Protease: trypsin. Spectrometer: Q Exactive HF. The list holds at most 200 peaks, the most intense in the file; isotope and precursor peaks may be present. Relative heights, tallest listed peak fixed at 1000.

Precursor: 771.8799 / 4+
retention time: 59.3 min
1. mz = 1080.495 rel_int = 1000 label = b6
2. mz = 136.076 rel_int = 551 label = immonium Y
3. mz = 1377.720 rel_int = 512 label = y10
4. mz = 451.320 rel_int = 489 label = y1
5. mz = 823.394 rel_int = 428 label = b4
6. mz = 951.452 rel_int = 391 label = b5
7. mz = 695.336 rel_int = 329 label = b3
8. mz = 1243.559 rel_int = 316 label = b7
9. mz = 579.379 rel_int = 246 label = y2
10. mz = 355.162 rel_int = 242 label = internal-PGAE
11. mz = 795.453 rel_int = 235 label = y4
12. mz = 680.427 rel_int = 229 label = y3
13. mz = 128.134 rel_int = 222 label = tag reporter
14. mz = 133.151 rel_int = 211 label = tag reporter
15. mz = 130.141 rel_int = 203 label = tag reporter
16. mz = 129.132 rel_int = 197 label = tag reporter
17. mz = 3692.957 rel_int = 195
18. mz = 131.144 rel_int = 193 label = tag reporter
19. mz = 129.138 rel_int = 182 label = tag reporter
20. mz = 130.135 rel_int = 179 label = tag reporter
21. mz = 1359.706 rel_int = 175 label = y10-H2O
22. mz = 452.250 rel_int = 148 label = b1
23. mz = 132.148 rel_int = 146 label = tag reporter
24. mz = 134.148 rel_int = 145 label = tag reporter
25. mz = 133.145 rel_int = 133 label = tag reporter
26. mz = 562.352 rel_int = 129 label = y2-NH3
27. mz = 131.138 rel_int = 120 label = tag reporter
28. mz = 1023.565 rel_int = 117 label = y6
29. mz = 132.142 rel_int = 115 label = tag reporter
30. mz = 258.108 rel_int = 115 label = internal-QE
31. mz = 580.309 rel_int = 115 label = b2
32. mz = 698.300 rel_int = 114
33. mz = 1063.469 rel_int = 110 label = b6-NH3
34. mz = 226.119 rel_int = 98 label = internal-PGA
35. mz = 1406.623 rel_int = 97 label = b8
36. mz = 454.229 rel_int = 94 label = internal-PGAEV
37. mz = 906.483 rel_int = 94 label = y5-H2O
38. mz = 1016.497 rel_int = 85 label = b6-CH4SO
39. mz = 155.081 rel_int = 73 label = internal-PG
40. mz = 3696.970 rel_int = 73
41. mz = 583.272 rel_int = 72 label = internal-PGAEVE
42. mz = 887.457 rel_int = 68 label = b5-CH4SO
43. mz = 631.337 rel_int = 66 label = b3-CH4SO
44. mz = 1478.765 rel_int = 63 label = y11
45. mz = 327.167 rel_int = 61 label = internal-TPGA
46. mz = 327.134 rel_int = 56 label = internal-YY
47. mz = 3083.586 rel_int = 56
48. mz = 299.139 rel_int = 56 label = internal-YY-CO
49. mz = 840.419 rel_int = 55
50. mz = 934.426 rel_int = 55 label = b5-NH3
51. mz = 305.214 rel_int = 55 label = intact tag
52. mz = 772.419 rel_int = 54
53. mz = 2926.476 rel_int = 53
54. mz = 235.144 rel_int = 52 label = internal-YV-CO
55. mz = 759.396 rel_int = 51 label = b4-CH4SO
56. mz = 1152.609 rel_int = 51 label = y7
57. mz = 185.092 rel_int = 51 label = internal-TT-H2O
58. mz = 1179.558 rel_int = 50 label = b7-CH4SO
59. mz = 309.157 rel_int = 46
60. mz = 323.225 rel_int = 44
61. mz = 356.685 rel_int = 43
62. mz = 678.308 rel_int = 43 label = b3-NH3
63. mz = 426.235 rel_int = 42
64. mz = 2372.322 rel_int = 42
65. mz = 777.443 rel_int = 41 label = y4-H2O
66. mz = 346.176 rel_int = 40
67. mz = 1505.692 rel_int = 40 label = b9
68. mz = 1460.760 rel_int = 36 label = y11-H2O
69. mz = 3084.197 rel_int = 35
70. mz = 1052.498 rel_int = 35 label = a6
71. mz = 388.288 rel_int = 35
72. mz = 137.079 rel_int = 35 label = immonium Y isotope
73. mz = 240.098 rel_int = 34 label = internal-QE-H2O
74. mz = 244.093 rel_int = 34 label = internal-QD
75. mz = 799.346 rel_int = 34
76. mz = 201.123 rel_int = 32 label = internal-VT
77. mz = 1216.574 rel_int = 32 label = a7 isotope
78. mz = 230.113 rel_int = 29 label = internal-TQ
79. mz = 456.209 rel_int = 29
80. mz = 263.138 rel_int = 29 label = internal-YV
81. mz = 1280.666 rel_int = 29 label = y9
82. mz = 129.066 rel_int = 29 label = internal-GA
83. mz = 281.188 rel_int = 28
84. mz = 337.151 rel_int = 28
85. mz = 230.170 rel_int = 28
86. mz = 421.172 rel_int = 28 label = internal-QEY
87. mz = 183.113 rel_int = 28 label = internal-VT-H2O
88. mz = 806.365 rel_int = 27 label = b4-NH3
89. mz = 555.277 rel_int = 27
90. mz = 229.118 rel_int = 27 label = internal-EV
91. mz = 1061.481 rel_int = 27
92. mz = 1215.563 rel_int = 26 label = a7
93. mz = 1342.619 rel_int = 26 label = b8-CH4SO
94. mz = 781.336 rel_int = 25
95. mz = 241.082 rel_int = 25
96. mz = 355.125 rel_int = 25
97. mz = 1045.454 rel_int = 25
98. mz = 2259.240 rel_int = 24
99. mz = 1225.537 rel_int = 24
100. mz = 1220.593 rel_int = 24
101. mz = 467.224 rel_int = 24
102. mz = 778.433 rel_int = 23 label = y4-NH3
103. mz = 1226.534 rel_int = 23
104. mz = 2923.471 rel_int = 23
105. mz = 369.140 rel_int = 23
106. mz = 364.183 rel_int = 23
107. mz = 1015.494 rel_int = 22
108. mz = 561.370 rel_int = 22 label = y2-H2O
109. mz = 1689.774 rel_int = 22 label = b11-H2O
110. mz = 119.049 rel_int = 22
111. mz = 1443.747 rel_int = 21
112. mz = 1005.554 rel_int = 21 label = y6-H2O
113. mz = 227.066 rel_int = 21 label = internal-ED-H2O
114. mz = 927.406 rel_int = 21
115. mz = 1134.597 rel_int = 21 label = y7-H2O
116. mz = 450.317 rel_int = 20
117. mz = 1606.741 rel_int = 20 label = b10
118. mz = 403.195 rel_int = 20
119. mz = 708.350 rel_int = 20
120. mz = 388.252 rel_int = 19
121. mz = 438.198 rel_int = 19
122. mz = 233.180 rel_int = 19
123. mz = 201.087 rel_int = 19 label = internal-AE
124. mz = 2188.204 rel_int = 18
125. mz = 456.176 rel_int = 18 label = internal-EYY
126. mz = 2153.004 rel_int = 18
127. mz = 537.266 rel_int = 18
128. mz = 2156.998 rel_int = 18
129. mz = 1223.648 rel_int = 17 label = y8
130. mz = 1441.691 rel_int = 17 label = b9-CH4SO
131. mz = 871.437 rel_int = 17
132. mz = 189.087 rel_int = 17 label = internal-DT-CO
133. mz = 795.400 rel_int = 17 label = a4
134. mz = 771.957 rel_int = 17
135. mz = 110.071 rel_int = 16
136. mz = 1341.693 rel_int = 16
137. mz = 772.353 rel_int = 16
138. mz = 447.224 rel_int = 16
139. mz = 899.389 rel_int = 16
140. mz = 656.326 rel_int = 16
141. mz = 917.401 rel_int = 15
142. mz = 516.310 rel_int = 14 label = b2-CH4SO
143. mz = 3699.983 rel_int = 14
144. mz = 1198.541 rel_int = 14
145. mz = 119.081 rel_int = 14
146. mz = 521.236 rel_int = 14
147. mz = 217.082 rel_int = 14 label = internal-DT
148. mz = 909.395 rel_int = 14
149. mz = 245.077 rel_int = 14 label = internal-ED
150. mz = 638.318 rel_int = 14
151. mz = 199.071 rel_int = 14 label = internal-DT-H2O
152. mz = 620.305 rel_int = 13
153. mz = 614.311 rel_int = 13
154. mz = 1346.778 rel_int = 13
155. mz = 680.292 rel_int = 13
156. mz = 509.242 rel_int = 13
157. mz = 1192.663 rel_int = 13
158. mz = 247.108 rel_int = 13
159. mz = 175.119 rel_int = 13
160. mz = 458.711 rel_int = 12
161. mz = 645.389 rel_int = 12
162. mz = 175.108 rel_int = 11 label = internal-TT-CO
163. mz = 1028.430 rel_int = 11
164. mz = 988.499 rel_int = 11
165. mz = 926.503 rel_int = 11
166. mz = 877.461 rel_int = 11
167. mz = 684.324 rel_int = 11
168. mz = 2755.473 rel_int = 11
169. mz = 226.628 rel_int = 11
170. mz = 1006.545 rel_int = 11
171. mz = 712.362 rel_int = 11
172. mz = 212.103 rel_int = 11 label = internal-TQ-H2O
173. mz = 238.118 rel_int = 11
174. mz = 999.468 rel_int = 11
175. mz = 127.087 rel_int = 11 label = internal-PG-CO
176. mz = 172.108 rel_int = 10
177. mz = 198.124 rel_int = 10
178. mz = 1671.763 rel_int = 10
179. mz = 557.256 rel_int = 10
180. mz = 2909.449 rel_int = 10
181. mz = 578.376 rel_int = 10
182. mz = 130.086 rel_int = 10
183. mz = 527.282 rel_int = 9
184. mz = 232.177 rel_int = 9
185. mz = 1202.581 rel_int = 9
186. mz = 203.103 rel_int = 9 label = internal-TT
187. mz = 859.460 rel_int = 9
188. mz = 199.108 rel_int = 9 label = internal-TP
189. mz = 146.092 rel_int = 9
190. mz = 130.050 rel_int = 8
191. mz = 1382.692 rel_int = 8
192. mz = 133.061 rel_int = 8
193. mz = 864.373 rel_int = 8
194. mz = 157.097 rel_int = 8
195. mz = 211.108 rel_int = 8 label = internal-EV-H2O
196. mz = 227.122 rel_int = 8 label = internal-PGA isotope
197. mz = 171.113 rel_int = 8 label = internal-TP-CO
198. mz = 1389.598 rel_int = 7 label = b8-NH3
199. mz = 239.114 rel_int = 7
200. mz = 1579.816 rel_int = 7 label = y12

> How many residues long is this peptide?
The peptide has 21 residues.

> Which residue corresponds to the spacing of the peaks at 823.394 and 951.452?
gap=128.058; residue=glutamine (Q); residue mass=128.059

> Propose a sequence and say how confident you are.
1. [TMTpro]-M[Oxidation]QDQQEYYVTTPGAEVEDTQK[TMTpro]	secure, 99%